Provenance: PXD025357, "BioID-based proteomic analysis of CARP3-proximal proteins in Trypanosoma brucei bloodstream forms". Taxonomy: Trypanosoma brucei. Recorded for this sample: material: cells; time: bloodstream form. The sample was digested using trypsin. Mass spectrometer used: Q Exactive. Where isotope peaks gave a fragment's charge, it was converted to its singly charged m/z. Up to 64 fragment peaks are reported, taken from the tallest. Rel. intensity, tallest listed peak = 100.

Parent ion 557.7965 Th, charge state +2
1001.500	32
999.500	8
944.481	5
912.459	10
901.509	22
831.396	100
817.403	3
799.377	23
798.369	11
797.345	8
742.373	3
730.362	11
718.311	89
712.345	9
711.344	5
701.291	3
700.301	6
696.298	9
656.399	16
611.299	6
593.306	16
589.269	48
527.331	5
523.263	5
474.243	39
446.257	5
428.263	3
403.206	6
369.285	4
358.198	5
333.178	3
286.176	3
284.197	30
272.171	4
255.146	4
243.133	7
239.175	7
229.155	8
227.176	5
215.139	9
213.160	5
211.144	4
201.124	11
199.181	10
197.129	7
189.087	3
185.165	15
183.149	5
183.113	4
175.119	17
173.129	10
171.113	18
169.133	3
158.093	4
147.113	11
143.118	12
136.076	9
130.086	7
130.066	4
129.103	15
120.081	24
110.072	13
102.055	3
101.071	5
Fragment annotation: y1 at 175.119 | y3 at 403.206 | y4 at 474.243 | y5 at 589.269 | y6 at 718.311 | y7 at 831.396 | y8 at 944.481 | y9 at 1001.500 | b2 at 171.113 | b3 at 284.197 | y1-NH3 at 158.093 | y6-H2O at 700.301 | y6-NH3 at 701.291 | a2 at 143.118 | internal-IL-CO at 199.181 | internal-LE-CO at 215.139 | internal-IL at 227.176 | internal-LE at 243.133 | imm E at 102.055
Top candidate: LGILEDANNR (prob. 0.99)
Theoretical neutral mass: 1113.5778 Da
Intensity explained: 54%
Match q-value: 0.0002
Protein: Lipophosphoglycan biosynthetic protein, putative (Tb03.28C22.1060, Q57W94)
Protein positions: 450-459
Taxon: Trypanosoma brucei